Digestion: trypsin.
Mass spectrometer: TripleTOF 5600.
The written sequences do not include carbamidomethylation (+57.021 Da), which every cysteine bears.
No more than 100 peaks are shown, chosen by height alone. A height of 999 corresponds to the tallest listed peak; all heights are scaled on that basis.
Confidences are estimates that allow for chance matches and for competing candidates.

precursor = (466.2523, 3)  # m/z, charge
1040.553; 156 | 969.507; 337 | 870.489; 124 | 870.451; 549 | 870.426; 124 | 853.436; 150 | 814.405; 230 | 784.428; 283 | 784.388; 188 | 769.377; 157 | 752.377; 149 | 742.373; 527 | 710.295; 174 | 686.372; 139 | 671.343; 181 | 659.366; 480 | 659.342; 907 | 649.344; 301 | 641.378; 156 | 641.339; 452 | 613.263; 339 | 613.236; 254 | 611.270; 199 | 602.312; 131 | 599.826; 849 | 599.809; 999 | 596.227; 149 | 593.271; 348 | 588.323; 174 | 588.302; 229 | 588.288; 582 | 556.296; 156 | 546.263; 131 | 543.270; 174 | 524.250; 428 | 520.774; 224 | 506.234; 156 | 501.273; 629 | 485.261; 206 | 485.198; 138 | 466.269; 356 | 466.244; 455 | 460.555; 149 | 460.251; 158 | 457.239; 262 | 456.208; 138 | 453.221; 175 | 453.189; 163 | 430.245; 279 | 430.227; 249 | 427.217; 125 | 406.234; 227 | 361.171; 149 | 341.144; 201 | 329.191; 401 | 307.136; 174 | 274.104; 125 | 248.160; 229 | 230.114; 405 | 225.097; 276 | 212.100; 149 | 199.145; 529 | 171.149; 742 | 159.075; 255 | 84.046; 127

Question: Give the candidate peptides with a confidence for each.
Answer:
- VVSAAVQAQHSATK | 99%

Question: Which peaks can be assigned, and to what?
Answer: 171.149: a2 | 199.145: b2 | 230.114: int. SAA | 248.160: y2 | 406.234: y4 | 427.217: y8-17^2+ | 460.251: precursor-18^3+ | 485.261: y9^2+ | 520.774: y10^2+ | 556.296: y11^2+ | 599.809: y12^2+ | 649.344: y13^2+ | 671.343: y6 | 742.373: y7 | 870.451: y8 | 969.507: y9 | 1040.553: y10

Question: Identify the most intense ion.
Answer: The m/z 599.809 peak is y12^2+, meaning the last 12 residues (SAAVQAQHSATK), charge 2+.

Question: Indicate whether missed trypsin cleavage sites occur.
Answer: The peptide contains none.